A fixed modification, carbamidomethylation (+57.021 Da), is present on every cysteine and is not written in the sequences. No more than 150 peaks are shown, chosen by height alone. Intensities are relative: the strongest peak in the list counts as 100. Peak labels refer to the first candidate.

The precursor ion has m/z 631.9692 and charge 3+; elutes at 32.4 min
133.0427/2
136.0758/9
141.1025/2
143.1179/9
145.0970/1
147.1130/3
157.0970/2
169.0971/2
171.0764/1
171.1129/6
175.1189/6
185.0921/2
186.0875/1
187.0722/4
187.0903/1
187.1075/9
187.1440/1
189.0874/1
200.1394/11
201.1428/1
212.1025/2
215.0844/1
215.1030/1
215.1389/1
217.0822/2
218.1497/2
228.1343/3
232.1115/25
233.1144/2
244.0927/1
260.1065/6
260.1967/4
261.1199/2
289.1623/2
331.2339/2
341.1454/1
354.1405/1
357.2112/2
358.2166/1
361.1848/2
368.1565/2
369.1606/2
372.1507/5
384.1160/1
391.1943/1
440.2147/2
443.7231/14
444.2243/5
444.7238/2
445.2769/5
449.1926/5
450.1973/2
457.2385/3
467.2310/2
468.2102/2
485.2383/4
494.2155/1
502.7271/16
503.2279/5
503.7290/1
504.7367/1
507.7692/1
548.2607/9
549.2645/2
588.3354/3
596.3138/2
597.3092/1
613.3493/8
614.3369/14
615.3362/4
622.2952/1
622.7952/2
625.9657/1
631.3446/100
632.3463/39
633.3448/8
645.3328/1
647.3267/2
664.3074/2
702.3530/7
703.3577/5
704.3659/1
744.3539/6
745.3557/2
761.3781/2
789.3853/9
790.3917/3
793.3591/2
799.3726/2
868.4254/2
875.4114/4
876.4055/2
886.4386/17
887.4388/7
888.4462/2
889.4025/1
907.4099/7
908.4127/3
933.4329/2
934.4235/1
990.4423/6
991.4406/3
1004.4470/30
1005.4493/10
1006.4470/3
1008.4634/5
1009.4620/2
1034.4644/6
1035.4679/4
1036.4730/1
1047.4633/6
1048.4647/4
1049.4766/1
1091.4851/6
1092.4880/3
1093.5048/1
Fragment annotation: 136.0758 [imm Y], 175.1189 [y1], 361.1848 [y3], 443.7231 [y9^2], 444.2243 [y9^2 M+1], 444.7238 [y9^2 M+2], 457.2385 [y4-17], 485.2383 [y10-18^2], 504.7367 [b9^2], 625.9657 [precursor-18^3], 645.3328 [y6], 702.3530 [y7], 703.3577 [y7 M+1], 704.3659 [y7 M+2], 744.3539 [b7], 745.3557 [b7 M+1], 789.3853 [y8], 790.3917 [y8 M+1], 868.4254 [y9-18], 886.4386 [y9], 887.4388 [y9 M+1], 888.4462 [y9 M+2], 889.4025 [b8-18], 907.4099 [b8], 908.4127 [b8 M+1], 1008.4634 [b9], 1009.4620 [b9 M+1]
Call: KTAQGEEYTPSGGNIADR [0.90]
PTMs: none | Elemental formula: C78H124N24O31 | Calculated mass: 1892.8864 Da | Intensity explained: 21% | Bond coverage: 8 of 17 | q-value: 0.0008 | Species: Giardia intestinalis | Stretches of unproven order: K1-E7, G13-I15, A16-D17

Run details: The specimen is from Giardia lamblia ATCC 50803. Recorded for this sample: material: trophozoite cells; medium: TYI-S-33; strain: WB-C6; genotype: parental, metronidazole sensitive. For digestion, trypsin was used. Fragment spectra were generated by HCD and measured on Q Exactive Plus.